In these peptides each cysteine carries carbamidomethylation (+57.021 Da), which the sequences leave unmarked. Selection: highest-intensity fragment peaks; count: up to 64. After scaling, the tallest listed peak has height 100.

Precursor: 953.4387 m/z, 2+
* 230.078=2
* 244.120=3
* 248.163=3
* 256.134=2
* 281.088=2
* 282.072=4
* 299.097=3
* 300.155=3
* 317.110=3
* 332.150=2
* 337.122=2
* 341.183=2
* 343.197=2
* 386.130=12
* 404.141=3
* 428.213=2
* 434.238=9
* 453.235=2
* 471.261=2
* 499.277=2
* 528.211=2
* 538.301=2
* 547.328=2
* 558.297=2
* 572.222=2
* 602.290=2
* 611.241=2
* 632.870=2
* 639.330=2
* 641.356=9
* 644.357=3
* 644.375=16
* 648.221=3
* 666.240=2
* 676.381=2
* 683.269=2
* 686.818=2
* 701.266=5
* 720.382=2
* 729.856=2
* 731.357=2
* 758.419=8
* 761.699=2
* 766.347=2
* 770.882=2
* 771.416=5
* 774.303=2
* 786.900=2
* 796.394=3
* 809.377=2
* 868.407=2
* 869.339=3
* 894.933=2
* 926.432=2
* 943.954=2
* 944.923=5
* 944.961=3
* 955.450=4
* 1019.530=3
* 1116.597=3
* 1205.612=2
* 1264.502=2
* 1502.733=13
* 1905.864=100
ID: NDSSPAEWNFNPIWTK (0.99)
Modifications: none | Elemental formula: C87H120N22O27 | Calculated monoisotopic mass: 1904.8693 Da | Precursor error: -3.4 ppm | Bond coverage: 11 of 15 | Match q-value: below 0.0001 | Protein's organism: Akkermansia muciniphila
Peak annotations:
ion	m/z
y(2)+	248.163
y(3)+	434.238
y(4)+	547.328
y(5)+	644.375
y(6)+	758.419
y(8)+	1019.530
y(9)+	1205.612
y(12)+	1502.733
b(2)+	230.078
b(3)+	317.110
b(4)+	404.141
b(6)+	572.222
b(7)+	701.266
b(3)-H2O+	299.097
b(4)-H2O+	386.130
b(7)-H2O+	683.269
b(8)-H2O+	869.339
prec-NH3++	944.923
prec+	1905.864

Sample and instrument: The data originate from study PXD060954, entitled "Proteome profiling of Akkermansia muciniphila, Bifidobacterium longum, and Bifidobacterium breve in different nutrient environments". The sample was taken from Akkermansia muciniphila ATCC BAA-835. Enzyme used for proteolysis: trypsin. MS used: timsTOF Pro.